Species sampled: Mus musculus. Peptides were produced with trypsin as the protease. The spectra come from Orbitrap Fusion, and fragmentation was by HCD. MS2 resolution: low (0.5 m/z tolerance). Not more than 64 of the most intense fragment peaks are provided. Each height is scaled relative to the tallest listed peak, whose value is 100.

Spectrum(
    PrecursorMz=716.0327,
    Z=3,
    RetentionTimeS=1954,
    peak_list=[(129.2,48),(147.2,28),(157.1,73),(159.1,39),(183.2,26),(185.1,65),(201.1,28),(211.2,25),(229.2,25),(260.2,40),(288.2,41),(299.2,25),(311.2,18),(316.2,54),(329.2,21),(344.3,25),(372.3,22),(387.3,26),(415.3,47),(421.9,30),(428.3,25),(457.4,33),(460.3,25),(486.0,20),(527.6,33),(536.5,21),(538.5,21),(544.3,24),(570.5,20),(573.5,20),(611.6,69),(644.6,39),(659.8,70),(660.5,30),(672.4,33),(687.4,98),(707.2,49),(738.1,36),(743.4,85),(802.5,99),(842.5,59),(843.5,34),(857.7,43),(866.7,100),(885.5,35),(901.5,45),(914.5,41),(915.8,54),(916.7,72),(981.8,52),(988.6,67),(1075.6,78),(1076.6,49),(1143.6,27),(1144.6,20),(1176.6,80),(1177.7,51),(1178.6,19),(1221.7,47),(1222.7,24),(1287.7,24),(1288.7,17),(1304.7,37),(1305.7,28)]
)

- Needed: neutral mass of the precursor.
  2145.076 Da, found by subtracting 1.00728 from the m/z and multiplying the difference by 3.

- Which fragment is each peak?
  129.2 (y_1-H2O); 147.2 (y_1); 157.1 (a_2); 185.1 (b_2); 288.2 (a_3); 299.2 (b_3-NH3); 316.2 (b_3); 329.2 (y_3-NH3); 344.3 (y_6++); 372.3 (b_7++); 387.3 (a_4 or y_11-H2O+++); 415.3 (b_4); 421.9 (b_8++); 460.3 (y_4); 527.6 (b_10-H2O++); 536.5 (b_10++); 538.5 (y_10++); 544.3 (b_5); 573.5 (y_5); 672.4 (b_6); 687.4 (y_6); 738.1 (y_14++); 743.4 (b_7); 802.5 (y_7); 842.5 (b_8); 843.5 (b_8 isotope); 866.7 (y_16++); 901.5 (y_8); 981.8 (y_18++); 988.6 (y_9); 1075.6 (y_10); 1076.6 (y_10 isotope); 1176.6 (y_11); 1177.7 (y_11 isotope); 1287.7 (y_12-NH3); 1288.7 (y_12-NH3 isotope); 1304.7 (y_12); 1305.7 (y_12 isotope)

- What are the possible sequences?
  SPMVEQAVQTSSVDNLNAKK - secure, 99%

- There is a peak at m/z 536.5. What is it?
  That's b_10++ at m/z 536.5, in other words the first 10 residues (SPMVEQAVQT), charge 2+.

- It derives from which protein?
  Protein LSM14 homolog B (Lsm14b, Q8CGC4), residues 154 to 173.

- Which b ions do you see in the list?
  b2, b3, b4, b5, b6, b7, b8 and b10.

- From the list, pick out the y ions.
  y1, y4, y5, y6, y7, y8, y9, y10, y11, y12, y14, y16 and y18.